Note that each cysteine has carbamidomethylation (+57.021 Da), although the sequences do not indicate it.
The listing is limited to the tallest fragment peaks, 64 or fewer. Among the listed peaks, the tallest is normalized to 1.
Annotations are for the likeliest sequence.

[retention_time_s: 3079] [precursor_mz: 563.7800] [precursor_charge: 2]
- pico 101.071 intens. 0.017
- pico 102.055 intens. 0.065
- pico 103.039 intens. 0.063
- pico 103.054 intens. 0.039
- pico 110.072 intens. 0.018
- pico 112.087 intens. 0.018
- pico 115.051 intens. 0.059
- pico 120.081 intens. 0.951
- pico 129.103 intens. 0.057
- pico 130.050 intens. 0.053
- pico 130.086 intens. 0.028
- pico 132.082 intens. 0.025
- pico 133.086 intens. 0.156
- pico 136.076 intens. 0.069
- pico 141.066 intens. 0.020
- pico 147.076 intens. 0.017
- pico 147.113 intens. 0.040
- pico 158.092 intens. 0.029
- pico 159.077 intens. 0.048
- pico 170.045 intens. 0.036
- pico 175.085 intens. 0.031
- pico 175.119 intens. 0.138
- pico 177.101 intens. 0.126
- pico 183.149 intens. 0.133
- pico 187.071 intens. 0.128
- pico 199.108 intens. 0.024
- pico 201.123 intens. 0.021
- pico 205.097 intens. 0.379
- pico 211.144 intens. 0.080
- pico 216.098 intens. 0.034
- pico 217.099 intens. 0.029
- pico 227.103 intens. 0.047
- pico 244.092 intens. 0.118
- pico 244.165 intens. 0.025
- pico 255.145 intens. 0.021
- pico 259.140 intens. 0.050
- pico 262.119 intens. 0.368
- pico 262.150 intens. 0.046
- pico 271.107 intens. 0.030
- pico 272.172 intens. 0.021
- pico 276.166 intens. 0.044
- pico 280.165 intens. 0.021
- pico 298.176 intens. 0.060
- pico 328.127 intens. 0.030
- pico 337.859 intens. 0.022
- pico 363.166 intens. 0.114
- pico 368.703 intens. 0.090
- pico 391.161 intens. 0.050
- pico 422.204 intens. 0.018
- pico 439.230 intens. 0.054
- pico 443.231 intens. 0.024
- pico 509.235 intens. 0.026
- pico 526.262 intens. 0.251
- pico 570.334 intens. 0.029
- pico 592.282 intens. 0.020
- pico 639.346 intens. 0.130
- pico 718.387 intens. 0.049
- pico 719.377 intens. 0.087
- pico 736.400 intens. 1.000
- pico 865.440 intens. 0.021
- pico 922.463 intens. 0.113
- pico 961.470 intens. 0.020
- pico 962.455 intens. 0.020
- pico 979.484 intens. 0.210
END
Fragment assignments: 175.12 -> y1, 276.17 -> y2, 439.23 -> y3, 526.26 -> y4, 639.35 -> y5, 736.40 -> y6, 368.70 -> y6^2, 865.44 -> y7, 922.46 -> y8, 979.48 -> y9, 205.10 -> b2, 262.12 -> b3, 391.16 -> b4, 158.09 -> y1-NH3, 259.14 -> y2-NH3, 422.20 -> y3-NH3, 509.24 -> y4-NH3, 718.39 -> y6-H2O, 719.38 -> y6-NH3, 961.47 -> y9-H2O, 962.46 -> y9-NH3, 177.10 -> a2, 363.17 -> a4, 115.05 -> int. GG, 159.08 -> int. GE-CO, 183.15 -> int. PL-CO, 187.07 -> int. GE, 199.11 -> int. EP-CO, 201.12 -> int. LS, 211.14 -> int. PL, 227.10 -> int. EP, 244.09 -> int. GGE, 280.17 -> int. PLS-H2O, 298.18 -> int. PLS, 102.06 -> Imm-E, 112.09 -> Imm-R-NH3, 120.08 -> Imm-F, 136.08 -> Imm-Y
Putative peptide: FGGEPLSYTR
Confidence in the match: 0.99
Could also be: none found
Elemental formula: C51H75N13O16 | Calculated monoisotopic mass: 1125.5455 Da | Error: -0.0 ppm | Matched intensity: 85% | Backbone bonds with an ion: 9 of 9 | Protein: Transferrin receptor protein 1 (TFRC, P02786) | Protein positions: 13-22 | Species: Homo sapiens

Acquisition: Source organism: Homo sapiens. Sample details: material: primary macrophages; treatment: influenza A virus infection (H3N2 Udorn); time: 6 h; extract: phosphopeptide enrichment (iron affinity); method: Q Exactive positive DDA top10 HCD, 110 min gradient. The technique used to fragment the peptides was HCD.